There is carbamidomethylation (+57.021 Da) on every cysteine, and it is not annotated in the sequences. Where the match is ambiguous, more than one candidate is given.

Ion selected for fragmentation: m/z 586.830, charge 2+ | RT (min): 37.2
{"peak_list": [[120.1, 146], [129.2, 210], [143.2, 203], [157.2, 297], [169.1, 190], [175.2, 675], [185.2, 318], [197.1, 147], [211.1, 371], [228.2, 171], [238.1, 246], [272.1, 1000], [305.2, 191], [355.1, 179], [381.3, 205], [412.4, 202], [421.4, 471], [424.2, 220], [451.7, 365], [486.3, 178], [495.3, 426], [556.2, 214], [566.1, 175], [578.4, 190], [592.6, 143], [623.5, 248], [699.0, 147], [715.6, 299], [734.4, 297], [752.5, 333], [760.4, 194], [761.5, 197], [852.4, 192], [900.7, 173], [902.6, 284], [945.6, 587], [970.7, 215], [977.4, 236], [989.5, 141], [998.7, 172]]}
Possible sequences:
* ARANPIEVFR [99%]
Modifications: none; Chemical formula: C52H85N17O14; Intensity explained: 35%; Bonds covered: 5 of 9; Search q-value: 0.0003; Protein match: Small ribosomal subunit protein uS7 (rpsG, A9W4P7); Position in protein: 54-63; Species: Methylorubrum extorquens; Precursor neutral mass: 1171.645 Da; Order not fixed by the main ion series: A1-R2, A3-N4, P5-I6, V8-F9
Fragment matches:
- 175.2: y1
- 945.6: y8
- 421.4: y3
- 752.5: b7
- 157.2: y1-18
- 734.4: b7-18
- 623.5: b6
- 760.4: y6
- 305.2: y2-17
- 998.7: b9
- 228.2: b2
- 120.1: immonium F

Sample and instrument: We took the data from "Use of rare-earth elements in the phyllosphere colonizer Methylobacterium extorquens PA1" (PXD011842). Taxon: Methylorubrum extorquens PA1. Recorded for this sample: strain: PA1; material: bacterial cells. Proteins were proteolysed with trypsin. The peptide ions were fragmented by HCD; the mass spectrometer was Orbitrap Fusion. Fragment m/z values are accurate only to about 0.5.